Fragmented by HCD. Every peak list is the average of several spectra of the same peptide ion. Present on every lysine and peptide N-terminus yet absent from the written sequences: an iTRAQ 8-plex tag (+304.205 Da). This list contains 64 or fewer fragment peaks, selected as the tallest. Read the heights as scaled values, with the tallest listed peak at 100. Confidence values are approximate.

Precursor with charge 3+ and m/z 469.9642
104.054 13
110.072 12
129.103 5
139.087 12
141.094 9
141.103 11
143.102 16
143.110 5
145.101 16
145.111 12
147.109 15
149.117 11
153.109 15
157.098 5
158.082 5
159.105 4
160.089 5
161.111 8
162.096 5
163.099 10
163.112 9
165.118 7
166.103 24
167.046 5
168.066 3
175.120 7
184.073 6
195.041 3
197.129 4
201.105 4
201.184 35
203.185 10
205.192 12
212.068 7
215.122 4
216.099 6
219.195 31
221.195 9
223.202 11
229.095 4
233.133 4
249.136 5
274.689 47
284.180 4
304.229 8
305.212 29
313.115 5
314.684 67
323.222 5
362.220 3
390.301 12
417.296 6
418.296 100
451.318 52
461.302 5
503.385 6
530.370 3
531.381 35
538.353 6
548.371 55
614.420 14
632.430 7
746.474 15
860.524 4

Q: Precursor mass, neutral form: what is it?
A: 1406.871 Da [(m/z − 1.00728) × 3].

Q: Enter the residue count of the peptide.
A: Residue count: 7.

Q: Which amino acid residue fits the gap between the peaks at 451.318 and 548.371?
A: A difference of 97.053 is observed; it matches proline (P), residue mass 97.053.

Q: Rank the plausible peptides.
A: LLTNNPK
Probability correct: 99%

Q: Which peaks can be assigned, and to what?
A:
ion	m/z
y2^2	274.69
whole tag	305.21
a1	390.30
b1	418.30
y1	451.32
a2	503.39
b2	531.38
y2	548.37
b3-H2O	614.42
b3	632.43
b4	746.47

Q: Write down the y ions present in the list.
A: y1 and y2.

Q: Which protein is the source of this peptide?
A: GTP cyclohydrolase-2 (ribA, P0A7I7), residues 147 to 153.

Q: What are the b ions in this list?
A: b1, b2, b3 and b4.